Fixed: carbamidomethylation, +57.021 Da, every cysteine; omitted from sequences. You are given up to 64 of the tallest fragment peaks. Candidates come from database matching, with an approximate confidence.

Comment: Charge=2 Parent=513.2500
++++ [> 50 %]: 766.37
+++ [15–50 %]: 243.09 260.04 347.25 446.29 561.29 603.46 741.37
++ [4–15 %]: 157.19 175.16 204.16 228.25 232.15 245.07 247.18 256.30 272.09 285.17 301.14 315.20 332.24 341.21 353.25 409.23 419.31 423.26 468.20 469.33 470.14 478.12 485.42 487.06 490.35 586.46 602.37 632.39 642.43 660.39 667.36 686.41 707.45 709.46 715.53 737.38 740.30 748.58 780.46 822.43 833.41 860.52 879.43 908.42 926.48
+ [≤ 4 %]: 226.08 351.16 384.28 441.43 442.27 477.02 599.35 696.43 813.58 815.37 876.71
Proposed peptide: VCYVYHGK (very high, 99%)
PTMs: only the fixed ones
Calculated monoisotopic mass: 1024.4800 Da
Cleavages seen: 6 of 7
Protein: Ribosomal protein L35Ae family protein (CGC20_21340, A0A3Q8II82)
Location: 75-82
Protein's organism: Leishmania donovani
Fragment annotation:
y2	204.16
y3	341.21
y5	603.46
y6	766.37
y7	926.48
b2	260.04
b3	423.26
b6	822.43
b7	879.43
y7-H2O	908.42
b2-NH3	243.09
b5-H2O	667.36
a2	232.15

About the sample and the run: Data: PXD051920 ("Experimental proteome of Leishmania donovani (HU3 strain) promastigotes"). The sample originates from Leishmania donovani. The sample: strain: HU3; material: promastigote cells; time: mid-logarithmic growth phase; medium: RPMI with 10% fetal bovine serum and hemin. Proteolytic enzyme: trypsin. The spectra were recorded on LTQ Orbitrap Velos. Fragment masses are of low resolution, good to about 0.5 m/z.